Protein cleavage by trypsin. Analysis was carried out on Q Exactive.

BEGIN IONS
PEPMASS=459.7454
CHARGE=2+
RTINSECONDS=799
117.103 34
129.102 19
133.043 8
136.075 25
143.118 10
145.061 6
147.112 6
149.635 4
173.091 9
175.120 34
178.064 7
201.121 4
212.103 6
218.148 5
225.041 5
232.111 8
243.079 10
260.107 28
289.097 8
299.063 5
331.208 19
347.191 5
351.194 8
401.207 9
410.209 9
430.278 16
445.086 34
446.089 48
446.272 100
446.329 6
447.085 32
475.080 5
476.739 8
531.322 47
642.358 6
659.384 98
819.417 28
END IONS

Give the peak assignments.
175.12 y1, 331.21 y3, 430.28 y4, 531.32 y5, 659.38 y6, 819.42 y7, 410.21 y7^2, 260.11 b2, 642.36 y6-NH3, 401.21 y7-H2O^2, 232.11 a2, 201.12 internal TV, 289.10 internal C(+57.02)Q, 133.04 immonium C(cam)

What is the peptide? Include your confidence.
VC(+57.02)QTVGVR
Confidence: 0.99

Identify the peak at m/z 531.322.
m/z 531.322 is labelled y5, which refers to the last 5 residues (TVGVR), charge 1+.